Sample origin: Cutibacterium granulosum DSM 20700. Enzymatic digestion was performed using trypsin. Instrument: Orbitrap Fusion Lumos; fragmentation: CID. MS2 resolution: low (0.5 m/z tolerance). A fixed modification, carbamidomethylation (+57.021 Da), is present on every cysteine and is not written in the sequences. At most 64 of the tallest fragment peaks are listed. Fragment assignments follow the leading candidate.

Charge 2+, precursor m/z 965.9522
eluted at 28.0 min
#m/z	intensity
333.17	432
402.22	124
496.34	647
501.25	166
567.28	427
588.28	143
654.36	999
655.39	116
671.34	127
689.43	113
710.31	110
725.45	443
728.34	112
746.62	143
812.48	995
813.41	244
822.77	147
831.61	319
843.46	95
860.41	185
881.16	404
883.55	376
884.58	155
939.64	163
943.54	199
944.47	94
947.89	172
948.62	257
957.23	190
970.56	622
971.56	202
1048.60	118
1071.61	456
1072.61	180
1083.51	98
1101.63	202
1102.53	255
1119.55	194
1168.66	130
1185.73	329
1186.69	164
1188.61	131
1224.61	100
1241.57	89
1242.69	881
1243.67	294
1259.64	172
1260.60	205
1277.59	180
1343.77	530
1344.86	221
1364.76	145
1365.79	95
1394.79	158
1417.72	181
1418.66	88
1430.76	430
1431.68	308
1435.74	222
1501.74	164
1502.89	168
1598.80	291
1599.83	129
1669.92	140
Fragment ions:
y3 +ASR	333.17
y4 +Y	496.34
y5 +A	567.28
y6 +S	654.36
y7 +A	725.45
y8 +S	812.48
y9 +A	883.55
y10 +S	970.56
y11 +T	1071.61
y12 +N	1185.73
y13 +G	1242.69
y14 +T	1343.77
y15 +S	1430.76
y16 +A	1501.74
y17++ +C	831.61
y18++ +V	881.16
b5	501.25
b6 +S	588.28
b7 +T	689.43
b9 +GN	860.41
b11 +TS	1048.60
b12 +A	1119.55
b14 +SA	1277.59
b15 +S	1364.76
b16 +A	1435.74
b17 +Y	1598.80
b18 +A	1669.92
y12-NH3	1168.66
y13-H2O	1224.61
b7-H2O	671.34
b8-H2O	728.34
b9-NH3	843.46
b10-H2O	943.54
b12-H2O	1101.63
b12-NH3	1102.53
b13-H2O	1188.61
b14-H2O	1259.64
b14-NH3	1260.60
b16-H2O	1417.72
a4	402.22
parent-H2O++	957.23
y6 iso1	655.39
y8 iso1	813.41
y9 iso1	884.58
y10 iso1	971.56
y11 iso1	1072.61
y12 iso1	1186.69
y13 iso1	1243.67
y14 iso1	1344.86
b15 iso1	1365.79
y15 iso1	1431.68
y16 iso1	1502.89
b17 iso1	1599.83
Proposed peptide: AVVCASTGNTSASASAYASR
Estimated confidence: high
Calculated mass: 1929.8851 Da
Precursor mass error: +2.5 ppm
Backbone bonds with an ion: 17 of 19
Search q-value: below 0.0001
Precursor neutral mass: 1929.890 Da
Residues whose order the peaks leave open: A1-V2, S19-R20